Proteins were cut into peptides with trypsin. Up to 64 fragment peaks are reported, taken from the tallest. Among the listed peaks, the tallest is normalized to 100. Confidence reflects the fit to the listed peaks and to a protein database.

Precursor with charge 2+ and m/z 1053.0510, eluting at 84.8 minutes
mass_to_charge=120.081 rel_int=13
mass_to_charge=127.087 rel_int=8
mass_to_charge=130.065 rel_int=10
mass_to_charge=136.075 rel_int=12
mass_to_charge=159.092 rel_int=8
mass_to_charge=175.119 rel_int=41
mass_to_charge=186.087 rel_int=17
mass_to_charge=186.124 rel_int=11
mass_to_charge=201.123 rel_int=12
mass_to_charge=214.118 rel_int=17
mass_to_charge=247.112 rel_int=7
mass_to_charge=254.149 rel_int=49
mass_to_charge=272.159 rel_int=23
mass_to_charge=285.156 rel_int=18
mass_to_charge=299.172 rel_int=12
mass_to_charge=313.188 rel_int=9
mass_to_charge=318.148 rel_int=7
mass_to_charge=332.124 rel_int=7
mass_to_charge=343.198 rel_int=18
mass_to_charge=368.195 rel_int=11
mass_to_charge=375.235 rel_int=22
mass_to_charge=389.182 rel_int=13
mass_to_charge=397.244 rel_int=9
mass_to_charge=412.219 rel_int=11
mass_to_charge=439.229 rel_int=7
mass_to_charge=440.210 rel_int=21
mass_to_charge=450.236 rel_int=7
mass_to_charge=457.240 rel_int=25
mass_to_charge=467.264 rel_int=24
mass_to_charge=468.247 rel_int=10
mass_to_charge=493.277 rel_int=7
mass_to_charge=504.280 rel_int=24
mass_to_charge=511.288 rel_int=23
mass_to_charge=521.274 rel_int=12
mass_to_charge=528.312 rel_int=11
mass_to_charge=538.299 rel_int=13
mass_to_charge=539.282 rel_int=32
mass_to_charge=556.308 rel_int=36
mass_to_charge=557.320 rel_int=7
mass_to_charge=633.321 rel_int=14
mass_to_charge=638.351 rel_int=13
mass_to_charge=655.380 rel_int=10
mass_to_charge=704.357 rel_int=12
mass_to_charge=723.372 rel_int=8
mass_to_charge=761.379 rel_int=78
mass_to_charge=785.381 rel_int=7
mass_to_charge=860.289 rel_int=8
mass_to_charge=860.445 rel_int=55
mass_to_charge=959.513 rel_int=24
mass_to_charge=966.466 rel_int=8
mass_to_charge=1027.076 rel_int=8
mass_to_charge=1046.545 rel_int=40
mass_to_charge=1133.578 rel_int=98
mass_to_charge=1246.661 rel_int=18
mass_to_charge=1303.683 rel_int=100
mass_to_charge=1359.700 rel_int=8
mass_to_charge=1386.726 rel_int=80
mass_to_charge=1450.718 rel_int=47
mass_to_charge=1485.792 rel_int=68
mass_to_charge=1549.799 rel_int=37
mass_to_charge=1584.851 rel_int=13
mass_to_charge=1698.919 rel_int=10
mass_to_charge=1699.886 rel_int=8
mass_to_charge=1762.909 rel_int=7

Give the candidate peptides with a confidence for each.
ASLANVVM(ox)GLSSVVGAEETVR [99%]

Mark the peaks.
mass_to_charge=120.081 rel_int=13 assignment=none
mass_to_charge=127.087 rel_int=8 assignment=none
mass_to_charge=130.065 rel_int=10 assignment=none
mass_to_charge=136.075 rel_int=12 assignment=none
mass_to_charge=159.092 rel_int=8 assignment=none
mass_to_charge=175.119 rel_int=41 assignment=y1
mass_to_charge=186.087 rel_int=17 assignment=internal-AN
mass_to_charge=186.124 rel_int=11 assignment=internal-NV-CO
mass_to_charge=201.123 rel_int=12 assignment=internal-SL
mass_to_charge=214.118 rel_int=17 assignment=internal-NV
mass_to_charge=247.112 rel_int=7 assignment=internal-VM(ox)
mass_to_charge=254.149 rel_int=49 assignment=b3-H2O
mass_to_charge=272.159 rel_int=23 assignment=b3
mass_to_charge=285.156 rel_int=18 assignment=internal-ANV
mass_to_charge=299.172 rel_int=12 assignment=internal-LAN
mass_to_charge=313.188 rel_int=9 assignment=internal-NVV
mass_to_charge=318.148 rel_int=7 assignment=internal-M(ox)GL
mass_to_charge=332.124 rel_int=7 assignment=none
mass_to_charge=343.198 rel_int=18 assignment=b4
mass_to_charge=368.195 rel_int=11 assignment=none
mass_to_charge=375.235 rel_int=22 assignment=y3
mass_to_charge=389.182 rel_int=13 assignment=none
mass_to_charge=397.244 rel_int=9 assignment=none
mass_to_charge=412.219 rel_int=11 assignment=none
mass_to_charge=439.229 rel_int=7 assignment=b5-H2O
mass_to_charge=440.210 rel_int=21 assignment=b5-NH3
mass_to_charge=450.236 rel_int=7 assignment=none
mass_to_charge=457.240 rel_int=25 assignment=b5
mass_to_charge=467.264 rel_int=24 assignment=none
mass_to_charge=468.247 rel_int=10 assignment=none
mass_to_charge=493.277 rel_int=7 assignment=none
mass_to_charge=504.280 rel_int=24 assignment=y4
mass_to_charge=511.288 rel_int=23 assignment=none
mass_to_charge=521.274 rel_int=12 assignment=none
mass_to_charge=528.312 rel_int=11 assignment=a6
mass_to_charge=538.299 rel_int=13 assignment=b6-H2O
mass_to_charge=539.282 rel_int=32 assignment=b6-NH3
mass_to_charge=556.308 rel_int=36 assignment=b6
mass_to_charge=557.320 rel_int=7 assignment=none
mass_to_charge=633.321 rel_int=14 assignment=y5
mass_to_charge=638.351 rel_int=13 assignment=b7-NH3
mass_to_charge=655.380 rel_int=10 assignment=b7
mass_to_charge=704.357 rel_int=12 assignment=y6
mass_to_charge=723.372 rel_int=8 assignment=none
mass_to_charge=761.379 rel_int=78 assignment=y7
mass_to_charge=785.381 rel_int=7 assignment=b8-NH3
mass_to_charge=860.289 rel_int=8 assignment=none
mass_to_charge=860.445 rel_int=55 assignment=y8
mass_to_charge=959.513 rel_int=24 assignment=y9
mass_to_charge=966.466 rel_int=8 assignment=none
mass_to_charge=1027.076 rel_int=8 assignment=none
mass_to_charge=1046.545 rel_int=40 assignment=y10
mass_to_charge=1133.578 rel_int=98 assignment=y11
mass_to_charge=1246.661 rel_int=18 assignment=y12
mass_to_charge=1303.683 rel_int=100 assignment=y13
mass_to_charge=1359.700 rel_int=8 assignment=none
mass_to_charge=1386.726 rel_int=80 assignment=y14-CH4SO
mass_to_charge=1450.718 rel_int=47 assignment=y14
mass_to_charge=1485.792 rel_int=68 assignment=y15-CH4SO
mass_to_charge=1549.799 rel_int=37 assignment=y15
mass_to_charge=1584.851 rel_int=13 assignment=y16-CH4SO
mass_to_charge=1698.919 rel_int=10 assignment=none
mass_to_charge=1699.886 rel_int=8 assignment=none
mass_to_charge=1762.909 rel_int=7 assignment=y17